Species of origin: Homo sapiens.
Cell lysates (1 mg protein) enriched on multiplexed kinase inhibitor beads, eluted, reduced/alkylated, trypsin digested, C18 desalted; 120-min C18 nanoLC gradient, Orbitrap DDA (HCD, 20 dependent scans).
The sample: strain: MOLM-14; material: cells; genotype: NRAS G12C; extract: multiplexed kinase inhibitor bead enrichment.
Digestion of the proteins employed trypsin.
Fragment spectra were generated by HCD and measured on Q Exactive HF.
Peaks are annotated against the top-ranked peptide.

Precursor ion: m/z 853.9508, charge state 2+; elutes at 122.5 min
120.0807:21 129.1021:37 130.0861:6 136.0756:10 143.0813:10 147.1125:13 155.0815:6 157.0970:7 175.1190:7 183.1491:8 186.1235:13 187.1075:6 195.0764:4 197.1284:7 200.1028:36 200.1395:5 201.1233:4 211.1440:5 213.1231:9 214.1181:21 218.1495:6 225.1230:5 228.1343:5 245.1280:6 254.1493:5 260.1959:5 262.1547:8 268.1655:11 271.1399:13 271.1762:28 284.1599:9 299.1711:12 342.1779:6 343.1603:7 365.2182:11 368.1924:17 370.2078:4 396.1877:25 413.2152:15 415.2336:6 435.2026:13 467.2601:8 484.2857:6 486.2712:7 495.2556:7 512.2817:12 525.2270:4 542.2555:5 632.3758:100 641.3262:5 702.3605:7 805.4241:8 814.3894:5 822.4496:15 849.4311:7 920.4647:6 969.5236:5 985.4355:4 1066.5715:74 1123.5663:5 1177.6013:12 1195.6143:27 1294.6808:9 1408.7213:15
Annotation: 120.0807 -> F immonium; 129.1021 -> y1-H2O; 130.0861 -> y1-NH3; 143.0813 -> b2; 147.1125 -> y1; 155.0815 -> int PG; 157.0970 -> int GV; 186.1235 -> int VN-CO; 200.1028 -> b3; 200.1395 -> y2-H2O; 201.1233 -> y2-NH3; 214.1181 -> int VN; 218.1495 -> y2; 228.1343 -> int AGV; 245.1280 -> int PF; 268.1655 -> int PGL; 271.1399 -> int GVN; 271.1762 -> a4; 299.1711 -> b4; 342.1779 -> int AGVN; 343.1603 -> int NVE; 365.2182 -> y3; 370.2078 -> int GVNV; 396.1877 -> b5-NH3; 413.2152 -> b5; 415.2336 -> int PGLF; 435.2026 -> int PFW[Trp->Kynurenin]; 484.2857 -> a6; 486.2712 -> int PGLFA; 495.2556 -> b6-NH3; 512.2817 -> b6; 632.3758 -> y6; 641.3262 -> b7; 702.3605 -> int PFW[Trp->Kynurenin]PGL; 805.4241 -> y7-NH3; 822.4496 -> y7; 969.5236 -> y8; 1066.5715 -> y9; 1177.6013 -> y10-H2O; 1195.6143 -> y10; 1294.6808 -> y11; 1408.7213 -> y12
Best hit: AAGVNVEPFW[Trp->Kynurenin]PGLFAK
Certainty: 0.90
Modified residues: oxidation to kynurenine on W10
Formula: C82H119N19O21
Bonds covered: 12 of 15
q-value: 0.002
Protein match: Large ribosomal subunit protein P1 (RPLP1, P05386)
Residues: 34-49
Organism: Homo sapiens
Residues the ladder does not order: P11-L13